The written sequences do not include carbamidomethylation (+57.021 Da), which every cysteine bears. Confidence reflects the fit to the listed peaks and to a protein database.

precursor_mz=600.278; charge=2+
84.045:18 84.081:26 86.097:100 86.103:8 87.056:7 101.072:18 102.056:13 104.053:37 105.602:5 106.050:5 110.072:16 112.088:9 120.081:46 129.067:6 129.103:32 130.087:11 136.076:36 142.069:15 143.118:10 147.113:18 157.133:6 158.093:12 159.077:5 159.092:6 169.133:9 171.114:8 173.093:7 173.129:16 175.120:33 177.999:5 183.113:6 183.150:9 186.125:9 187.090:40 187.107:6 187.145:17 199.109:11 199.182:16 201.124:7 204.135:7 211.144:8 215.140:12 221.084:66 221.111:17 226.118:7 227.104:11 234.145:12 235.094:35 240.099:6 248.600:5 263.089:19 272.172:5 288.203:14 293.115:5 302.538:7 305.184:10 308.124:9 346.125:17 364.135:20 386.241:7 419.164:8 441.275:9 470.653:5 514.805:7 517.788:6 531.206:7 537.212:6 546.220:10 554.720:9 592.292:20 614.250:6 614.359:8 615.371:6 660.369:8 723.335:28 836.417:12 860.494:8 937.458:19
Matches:
1. MMTIMSAEASK: very high
Chemical formula: C48H86N12O17S3 | Calculated monoisotopic mass: 1198.5396 Da | Matched intensity: 39% | Bond coverage: 7 of 10 | From protein: Small ribosomal subunit protein eS1 (BN1205_022930, B9PGG2) | Residues: 168-178 | Organism: Toxoplasma gondii | Order not fixed by the main ion series: S6-E8
Explained peaks: 84.045 = imm. E-H2O, 84.081 = imm. K-NH3, 86.097 = imm. L/I, 102.056 = imm. E, 104.053 = imm. M, 129.103 = y(1)-H2O, 130.087 = y(1)-NH3, 147.113 = y(1), 234.145 = y(2), 235.094 = a(2), 263.089 = b(2), 305.184 = y(3), 346.125 = b(3)-H2O, 364.135 = b(3), 592.292 = y(6), 723.335 = y(7), 836.417 = y(8), 937.458 = y(9)

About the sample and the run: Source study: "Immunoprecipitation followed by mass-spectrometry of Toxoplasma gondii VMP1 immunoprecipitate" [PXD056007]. Material from Toxoplasma gondii RH was analysed. Conditions of this sample: strain: RH TIR1; material: tachyzoites grown in human foreskin fibroblasts; genotype: VMP1 auxin-inducible degron, HA-tagged; treatment: no auxin (IAA); time: 48 h post-infection; extract: anti-HA immunoprecipitate. Proteins were cut into peptides with trypsin. Instrument = Q Exactive HF; fragmentation = HCD.